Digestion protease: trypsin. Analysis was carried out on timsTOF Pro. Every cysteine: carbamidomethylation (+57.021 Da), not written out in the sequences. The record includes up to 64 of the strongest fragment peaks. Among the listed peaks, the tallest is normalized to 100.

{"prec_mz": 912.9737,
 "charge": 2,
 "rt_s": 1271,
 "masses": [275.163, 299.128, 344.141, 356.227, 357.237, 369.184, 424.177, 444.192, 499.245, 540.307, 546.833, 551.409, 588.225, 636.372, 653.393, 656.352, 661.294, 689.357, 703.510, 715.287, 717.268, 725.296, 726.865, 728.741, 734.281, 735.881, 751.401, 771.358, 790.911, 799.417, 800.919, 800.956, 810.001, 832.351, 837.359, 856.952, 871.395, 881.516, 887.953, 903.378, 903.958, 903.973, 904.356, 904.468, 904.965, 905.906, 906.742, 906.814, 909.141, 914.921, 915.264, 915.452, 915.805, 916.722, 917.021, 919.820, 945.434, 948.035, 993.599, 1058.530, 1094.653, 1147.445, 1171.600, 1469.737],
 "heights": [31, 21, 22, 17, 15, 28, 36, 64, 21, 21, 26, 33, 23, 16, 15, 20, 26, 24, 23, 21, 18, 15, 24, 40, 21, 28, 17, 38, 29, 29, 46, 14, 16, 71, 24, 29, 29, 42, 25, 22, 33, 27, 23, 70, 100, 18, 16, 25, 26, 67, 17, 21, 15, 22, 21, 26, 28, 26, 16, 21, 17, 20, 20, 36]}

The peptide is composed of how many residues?
It has 16 residues.

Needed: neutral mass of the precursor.
The m/z less the proton mass (1.00728), all multiplied by 2, is 1823.933 Da.

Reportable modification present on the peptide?
No, none to report.

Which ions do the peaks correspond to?
904.965 -> precursor-NH3++ isotope; 832.351 -> y7; 904.468 -> precursor-NH3++; 444.192 -> y3; 1469.737 -> y13; 790.911 -> y14-NH3++; 799.417 -> y14++; 945.434 -> y8; 903.973 -> precursor-H2O++; 546.833 -> b10++; 726.865 -> y13-NH3++; 715.287 -> y6-H2O; 540.307 -> b5; 1058.530 -> y9; 1171.600 -> y10; 356.227 -> b3; 751.401 -> b14-NH3++; 993.599 -> b9

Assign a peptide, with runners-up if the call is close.
NLKPSNIILVSSDHCK
Confidence: 99%
Alternatives: -

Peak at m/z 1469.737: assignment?
The peak at m/z 1469.737 belongs to y13, i.e. the last 13 residues (PSNIILVSSDHCK), charge 1+.

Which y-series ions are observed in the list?
y3, y7, y8, y9, y10, y13 and y14.

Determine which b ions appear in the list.
b3, b5, b9 and b10.